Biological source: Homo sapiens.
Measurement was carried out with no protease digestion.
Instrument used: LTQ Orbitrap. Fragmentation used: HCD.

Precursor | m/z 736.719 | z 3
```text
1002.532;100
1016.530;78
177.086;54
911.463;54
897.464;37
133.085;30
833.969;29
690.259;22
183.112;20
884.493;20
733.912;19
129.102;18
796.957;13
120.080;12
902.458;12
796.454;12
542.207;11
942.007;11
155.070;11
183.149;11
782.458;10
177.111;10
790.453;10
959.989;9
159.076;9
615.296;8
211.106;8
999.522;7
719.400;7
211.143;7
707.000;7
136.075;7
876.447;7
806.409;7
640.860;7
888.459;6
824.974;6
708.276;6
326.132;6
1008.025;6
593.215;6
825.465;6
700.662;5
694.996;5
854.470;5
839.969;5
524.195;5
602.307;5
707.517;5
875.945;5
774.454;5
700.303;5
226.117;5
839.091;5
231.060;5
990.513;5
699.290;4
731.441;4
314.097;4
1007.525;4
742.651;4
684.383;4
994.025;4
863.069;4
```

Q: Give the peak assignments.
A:
y2 +TG: 177.086
y12^2: 684.383
y13^2 +V: 733.912
y14^2 +I: 790.453
y15^2 +S: 833.969
y16^2 +T: 884.493
y17^2 +D: 942.007
y18^2 +D: 999.522
b2 +[-17.0265]-QV: 211.106
b3 +D: 326.132
b5 +DT: 542.207
b15^2: 875.945
b16^2 +A: 911.463
b17^2 +P: 959.989
b18^2 +I: 1016.530
y2-H2O: 159.076
y18-H2O^2: 990.513
b5-H2O: 524.195
b16-H2O^2: 902.458
b18-H2O^2: 1007.525
b18-NH3^2: 1008.025
a2: 183.112
int. PI-CO: 183.149
int. PI: 211.143
int. PQ: 226.117
int. DD: 231.060
b15^2 13C: 876.447

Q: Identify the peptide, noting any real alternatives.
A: [-17.0265]-QVDDTSIVVRWSRPQAPITG
Confidence: almost certain, 99%

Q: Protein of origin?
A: Fibronectin (FN1, P02751), residues 821 to 840.

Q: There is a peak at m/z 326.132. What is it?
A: m/z 326.132 is b3: the first 3 residues (QVD), charge 1+.